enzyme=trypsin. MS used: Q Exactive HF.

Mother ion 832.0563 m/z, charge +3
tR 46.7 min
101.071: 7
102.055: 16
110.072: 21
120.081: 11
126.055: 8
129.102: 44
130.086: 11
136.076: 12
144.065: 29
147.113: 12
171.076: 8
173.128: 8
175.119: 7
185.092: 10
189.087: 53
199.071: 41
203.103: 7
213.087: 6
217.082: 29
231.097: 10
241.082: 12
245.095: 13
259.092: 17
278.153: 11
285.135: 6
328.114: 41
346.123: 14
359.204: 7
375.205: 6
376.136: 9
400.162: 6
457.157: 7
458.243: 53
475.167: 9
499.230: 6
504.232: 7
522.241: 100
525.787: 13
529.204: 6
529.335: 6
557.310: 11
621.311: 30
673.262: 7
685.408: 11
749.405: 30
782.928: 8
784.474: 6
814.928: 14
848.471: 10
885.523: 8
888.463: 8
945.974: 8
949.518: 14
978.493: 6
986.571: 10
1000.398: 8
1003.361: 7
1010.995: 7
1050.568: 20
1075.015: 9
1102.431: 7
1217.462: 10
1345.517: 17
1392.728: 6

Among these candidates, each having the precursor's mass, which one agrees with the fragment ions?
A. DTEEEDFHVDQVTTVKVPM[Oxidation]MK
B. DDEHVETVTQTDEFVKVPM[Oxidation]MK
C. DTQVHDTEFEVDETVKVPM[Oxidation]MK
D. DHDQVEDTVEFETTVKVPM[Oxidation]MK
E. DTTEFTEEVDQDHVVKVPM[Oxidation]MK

Choice A, DTEEEDFHVDQVTTVKVPM[Oxidation]MK. Number of matched b and y ions: 23 for A, 7 for B, 9 for C, 10 for D and 8 for E.

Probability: 0.90
Not ruled out: DTEEEDFHVDQVTTVKVPMM[Oxidation]K (0.10)
Ion assignments, assuming the first:
147.113 → y1
278.153 → y2
522.241 → y4
621.311 → y5
749.405 → y6
375.205 → y6²⁺
848.471 → y7
949.518 → y8
1050.568 → y9
525.787 → y9²⁺
1392.728 → y12
814.928 → y14²⁺
888.463 → y15²⁺
945.974 → y16²⁺
1075.015 → y18²⁺
217.082 → b2
346.123 → b3
475.167 → b4
1003.361 → b8
1102.431 → b9
1217.462 → b10
1345.517 → b11
673.262 → b11²⁺
129.102 → y1-H2O
130.086 → y1-NH3
458.243 → y4-CH4SO
504.232 → y4-H2O
557.310 → y5-CH4SO
685.408 → y6-CH4SO
784.474 → y7-CH4SO
885.523 → y8-CH4SO
986.571 → y9-CH4SO
782.928 → y14-CH4SO²⁺
199.071 → b2-H2O
328.114 → b3-H2O
457.157 → b4-H2O
189.087 → a2
185.092 → int. TT-H2O
203.103 → int. TT
213.087 → int. TE-H2O
231.097 → int. TE
241.082 → int. EE-H2O
245.095 → int. PM[Oxidation]
259.092 → int. EE
285.135 → int. FH
376.136 → int. PM[Oxidation]M
400.162 → int. DFH
499.230 → int. DFHV
529.204 → int. EDFH
101.071 → imm(Q)
102.055 → imm(E)
110.072 → imm(H)
120.081 → imm(F)